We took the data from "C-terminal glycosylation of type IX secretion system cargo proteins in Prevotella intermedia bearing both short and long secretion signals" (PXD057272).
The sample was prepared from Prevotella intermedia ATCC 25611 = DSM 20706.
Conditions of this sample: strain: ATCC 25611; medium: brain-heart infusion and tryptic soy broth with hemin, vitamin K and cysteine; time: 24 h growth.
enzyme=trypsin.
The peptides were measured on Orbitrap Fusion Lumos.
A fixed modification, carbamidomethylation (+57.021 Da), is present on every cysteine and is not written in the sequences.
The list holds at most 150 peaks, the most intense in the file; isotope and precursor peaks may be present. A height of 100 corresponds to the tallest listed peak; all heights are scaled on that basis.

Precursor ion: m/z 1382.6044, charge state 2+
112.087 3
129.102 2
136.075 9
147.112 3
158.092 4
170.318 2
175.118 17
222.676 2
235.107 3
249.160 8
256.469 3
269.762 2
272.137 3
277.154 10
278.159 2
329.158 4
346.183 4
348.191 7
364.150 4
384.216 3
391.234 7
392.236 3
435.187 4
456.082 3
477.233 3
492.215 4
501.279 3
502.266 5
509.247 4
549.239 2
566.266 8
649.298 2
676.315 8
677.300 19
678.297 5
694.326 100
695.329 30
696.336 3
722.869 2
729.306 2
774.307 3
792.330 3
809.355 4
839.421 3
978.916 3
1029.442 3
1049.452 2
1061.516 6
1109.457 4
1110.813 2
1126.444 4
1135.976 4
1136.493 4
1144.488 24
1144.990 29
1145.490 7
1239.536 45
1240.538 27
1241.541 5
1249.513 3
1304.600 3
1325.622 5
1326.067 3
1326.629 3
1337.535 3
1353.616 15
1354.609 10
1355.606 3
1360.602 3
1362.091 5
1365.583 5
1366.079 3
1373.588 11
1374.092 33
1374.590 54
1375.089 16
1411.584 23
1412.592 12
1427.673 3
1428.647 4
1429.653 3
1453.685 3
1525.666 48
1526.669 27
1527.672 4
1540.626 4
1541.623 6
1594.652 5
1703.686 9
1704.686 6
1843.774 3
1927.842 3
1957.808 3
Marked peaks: y1 175.118 | y3 346.183 | y4 509.247 | y5 566.266 | y6 694.326 | y7 809.355 | y9 1029.442 | y10 1126.444 | y11 1239.536 | y13 1411.584 | y14 1540.626 | y15 1703.686 | y20^2 1144.488 | y23^2 1326.067 | b2 277.154 | b3 348.191 | b4 477.233 | b9 1061.516 | b11 1353.616 | b13 1525.666 | y1-17 158.092 | y2-17 272.137 | y3-17 329.158 | y4-17 492.215 | y5-17 549.239 | y6-17 677.300 | y7-17 792.330 | y12-17 1337.535 | y20-17^2 1135.976 | a2 249.160 | a11 1325.622 | precursor-18^2 1373.588 | precursor-17^2 1374.092 | internal-YA 235.107 | internal-YAE 364.150 | internal-YAEA 435.187 | imm. R-17 112.087 | imm. Y 136.075 | b2 M+1 278.159 | y6-17 M+1 678.297 | y6 M+1 695.329 | y6 M+2 696.336 | y20^2 M+1 1144.990 | y20^2 M+2 1145.490 | y11 M+1 1240.538 | y11 M+2 1241.541 | a11 M+1 1326.629 | b11 M+1 1354.609 | b11 M+2 1355.606 | precursor-17^2 M+1 1374.590 | precursor-17^2 M+2 1375.089 | y13 M+1 1412.592 | b13 M+1 1526.669 | b13 M+2 1527.672 | y14 M+1 1541.623 | y15 M+1 1704.686
First choice: IYAEAGWNRYEGDLD[-18.0106]GYDQGYGNR
Confidence in the match: strong
Mods: dehydration on D15; Chemical formula: C122H166N34O41; Precursor mass error: -0.3 ppm; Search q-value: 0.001; Precursor neutral mass: 2763.194 Da; Residues whose order the peaks leave open: A5-R9, G12-D13, G16-Y17, G22-N23